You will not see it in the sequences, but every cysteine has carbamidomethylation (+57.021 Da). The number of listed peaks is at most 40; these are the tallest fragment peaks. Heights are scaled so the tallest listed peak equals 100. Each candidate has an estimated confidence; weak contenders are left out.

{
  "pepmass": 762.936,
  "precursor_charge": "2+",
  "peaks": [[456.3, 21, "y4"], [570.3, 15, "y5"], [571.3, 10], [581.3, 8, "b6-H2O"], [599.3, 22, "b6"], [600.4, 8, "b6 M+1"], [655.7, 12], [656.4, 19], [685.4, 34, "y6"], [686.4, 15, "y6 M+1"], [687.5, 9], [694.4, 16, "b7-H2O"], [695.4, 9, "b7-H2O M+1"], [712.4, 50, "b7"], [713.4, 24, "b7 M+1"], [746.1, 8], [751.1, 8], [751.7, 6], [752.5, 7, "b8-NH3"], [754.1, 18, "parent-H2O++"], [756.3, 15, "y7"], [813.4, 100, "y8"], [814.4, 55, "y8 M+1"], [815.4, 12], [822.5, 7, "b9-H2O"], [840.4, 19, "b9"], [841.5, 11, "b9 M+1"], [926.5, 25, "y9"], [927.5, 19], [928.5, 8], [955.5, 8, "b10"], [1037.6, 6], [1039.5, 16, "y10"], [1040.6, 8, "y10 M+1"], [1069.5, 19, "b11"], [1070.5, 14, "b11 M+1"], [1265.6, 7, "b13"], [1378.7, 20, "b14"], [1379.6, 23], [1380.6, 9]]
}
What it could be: {"ATAELLLGADNPVIK": "99%"}
Mods: none
Molecular formula: C68H117N17O22
Calculated monoisotopic mass: 1523.8559 Da
Share of listed intensity explained: 79%
Backbone bonds with an ion: 9 of 14
Neutral mass: 1523.857 Da

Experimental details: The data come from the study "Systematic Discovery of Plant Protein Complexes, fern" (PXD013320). This sample is of Ceratopteris richardii origin. Experimental condition: run type: fraction series; material: frond extract; extract: native extract, size exclusion chromatography. Cleavage enzyme: trypsin. For these measurements the instrument was Orbitrap Fusion. Expect fragment mass errors of up to 0.5 m/z.